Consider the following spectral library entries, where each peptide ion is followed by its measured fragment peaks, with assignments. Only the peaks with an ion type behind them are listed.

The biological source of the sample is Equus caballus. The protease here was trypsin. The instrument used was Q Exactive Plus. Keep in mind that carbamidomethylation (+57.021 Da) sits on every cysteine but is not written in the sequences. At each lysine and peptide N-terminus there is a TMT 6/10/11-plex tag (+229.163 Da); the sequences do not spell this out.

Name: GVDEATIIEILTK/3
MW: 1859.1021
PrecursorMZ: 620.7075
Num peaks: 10
230.170 828 whole tag
376.277 630 y1
477.322 999 y2
590.403 496 y3
701.361 256 b5
703.491 282 y4
784.394 486 b6-H2O
802.416 617 b6
897.484 197 b7-H2O
915.484 544 b7
ID confidence: 0.99

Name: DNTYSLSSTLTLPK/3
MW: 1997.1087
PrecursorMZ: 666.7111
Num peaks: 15
136.076 244 imm. Y
230.170 687 whole tag
237.168 54 y2++
345.198 70 b1
376.275 330 y1
473.328 999 y2
560.288 123 b3
586.411 68 y3
687.467 95 y4
723.344 104 b4
792.373 161 b5-H2O
810.382 222 b5
923.463 69 b6
1010.495 89 b7
1180.566 49 b9-H2O
ID confidence: 0.99